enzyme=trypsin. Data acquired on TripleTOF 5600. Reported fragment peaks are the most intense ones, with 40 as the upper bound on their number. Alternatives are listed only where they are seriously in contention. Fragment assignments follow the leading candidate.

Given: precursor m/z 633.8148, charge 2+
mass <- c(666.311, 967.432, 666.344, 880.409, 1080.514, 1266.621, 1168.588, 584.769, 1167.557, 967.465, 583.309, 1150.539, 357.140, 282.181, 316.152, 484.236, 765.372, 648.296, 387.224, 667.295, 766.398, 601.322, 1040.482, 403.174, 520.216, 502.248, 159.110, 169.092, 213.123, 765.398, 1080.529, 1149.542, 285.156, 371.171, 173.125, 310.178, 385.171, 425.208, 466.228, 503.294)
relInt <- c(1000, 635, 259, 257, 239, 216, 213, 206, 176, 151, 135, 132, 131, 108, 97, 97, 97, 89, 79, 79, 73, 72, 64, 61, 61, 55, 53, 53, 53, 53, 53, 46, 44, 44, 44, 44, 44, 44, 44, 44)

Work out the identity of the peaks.
y2 +YK: 310.178
y3 +D: 425.208
y6 +PGS: 666.311
y7 +V: 765.372
y8 +D: 880.409
y9 +S: 967.432
y10 +L: 1080.514
y11 +S: 1167.557
b4: 387.224
b5 +D: 502.248
b6 +V: 601.322
y6-H2O: 648.296
y11-H2O: 1149.542
y11-NH3: 1150.539
b3-H2O: 282.181
b5-H2O: 484.236
b6-H2O: 583.309
precursor: 1266.621
int. LSD: 316.152
int. PGSD: 357.140

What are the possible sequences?
VSLSDVPGSDYK (near certain)

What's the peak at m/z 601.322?
The ion b6 gives the peak at m/z 601.322; it corresponds to the first 6 residues (VSLSDV), charge 1+.

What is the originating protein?
Uncharacterized protein (CFBP3840_03368, A0A2K4WWX0), residues 37 to 48 (not unique: other genes encoding it, 5).

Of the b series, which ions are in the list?
b4, b5 and b6.

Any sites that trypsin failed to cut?
Count: 0.